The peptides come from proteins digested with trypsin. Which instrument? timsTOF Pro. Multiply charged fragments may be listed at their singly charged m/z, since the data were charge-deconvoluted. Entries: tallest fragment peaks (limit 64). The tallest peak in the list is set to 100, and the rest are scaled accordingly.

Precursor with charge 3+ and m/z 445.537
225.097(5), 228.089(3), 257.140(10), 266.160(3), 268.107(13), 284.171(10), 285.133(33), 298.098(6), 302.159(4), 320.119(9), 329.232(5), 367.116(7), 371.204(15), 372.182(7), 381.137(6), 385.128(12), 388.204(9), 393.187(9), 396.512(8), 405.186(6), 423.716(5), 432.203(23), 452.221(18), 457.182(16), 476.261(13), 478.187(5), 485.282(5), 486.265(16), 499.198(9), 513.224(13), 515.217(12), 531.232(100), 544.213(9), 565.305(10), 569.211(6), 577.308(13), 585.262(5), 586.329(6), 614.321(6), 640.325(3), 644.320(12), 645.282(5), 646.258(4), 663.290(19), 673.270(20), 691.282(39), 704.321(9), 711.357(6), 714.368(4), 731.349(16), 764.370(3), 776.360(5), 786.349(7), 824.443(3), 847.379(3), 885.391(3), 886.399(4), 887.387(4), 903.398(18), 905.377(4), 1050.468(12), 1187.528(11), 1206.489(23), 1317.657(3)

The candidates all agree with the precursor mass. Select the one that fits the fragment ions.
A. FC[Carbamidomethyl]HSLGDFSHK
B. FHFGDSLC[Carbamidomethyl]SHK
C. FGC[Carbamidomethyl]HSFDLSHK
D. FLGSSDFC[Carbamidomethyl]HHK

FHFGDSLC[Carbamidomethyl]SHK, option B. The number of matched b and y ions is 4 for A, 11 for B, 3 for C and 2 for D.

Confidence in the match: 99%
Identified fragments: y2 = 284.171, y3 = 371.204, y4 = 531.232, y5 = 644.320, y6 = 731.349, y8 = 903.398, y9 = 1050.468, y10 = 1187.528, y10(3+) = 396.512, b2 = 285.133, b3 = 432.203, b6 = 691.282, y2-H2O = 266.160, y4-H2O = 513.224, y8-H2O = 885.391, y10-H2O(2+) = 585.262, b6-H2O = 673.270, b7-H2O = 786.349, a2 = 257.140, a6 = 663.290, int. SH = 225.097, int. C[Carbamidomethyl]SH-H2O = 367.116, int. C[Carbamidomethyl]SH = 385.128, int. HFGD = 457.182